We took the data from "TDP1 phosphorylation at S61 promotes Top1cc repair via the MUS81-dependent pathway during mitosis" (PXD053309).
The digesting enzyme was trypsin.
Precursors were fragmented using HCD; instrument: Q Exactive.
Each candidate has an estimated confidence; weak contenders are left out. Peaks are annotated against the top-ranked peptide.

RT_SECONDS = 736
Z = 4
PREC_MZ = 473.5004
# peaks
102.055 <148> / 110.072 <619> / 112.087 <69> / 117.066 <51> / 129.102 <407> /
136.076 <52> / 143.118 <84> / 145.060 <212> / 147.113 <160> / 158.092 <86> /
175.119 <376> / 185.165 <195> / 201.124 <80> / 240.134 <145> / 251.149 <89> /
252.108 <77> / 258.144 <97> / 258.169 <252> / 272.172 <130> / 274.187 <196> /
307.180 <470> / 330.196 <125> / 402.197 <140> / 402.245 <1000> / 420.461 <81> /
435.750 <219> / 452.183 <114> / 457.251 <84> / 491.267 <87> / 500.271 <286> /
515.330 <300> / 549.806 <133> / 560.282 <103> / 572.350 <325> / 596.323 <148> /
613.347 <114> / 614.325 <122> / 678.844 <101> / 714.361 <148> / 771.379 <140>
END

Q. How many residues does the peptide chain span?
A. The peptide is 16 residues long.

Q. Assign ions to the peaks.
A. 175.119: y1, 613.347: y5, 307.180: y5++, 435.750: y7++, 500.271: y8++, 549.806: y9++, 614.325: y10++, 678.844: y11++, 714.361: y12++, 771.379: y13++, 560.282: y14+++, 420.461: y14++++, 158.092: y1-NH3, 596.323: y5-NH3, 491.267: y8-H2O++, 185.165: a2, 240.134: int(EK-H2O), 251.149: int(LH), 252.108: int(HN), 258.144: int(EK), 102.055: imm E, 110.072: imm H, 112.087: imm R-NH3

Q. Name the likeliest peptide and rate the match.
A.
1. VLHNAQ[Deamidated]EVEKEPGQRR - high, 95%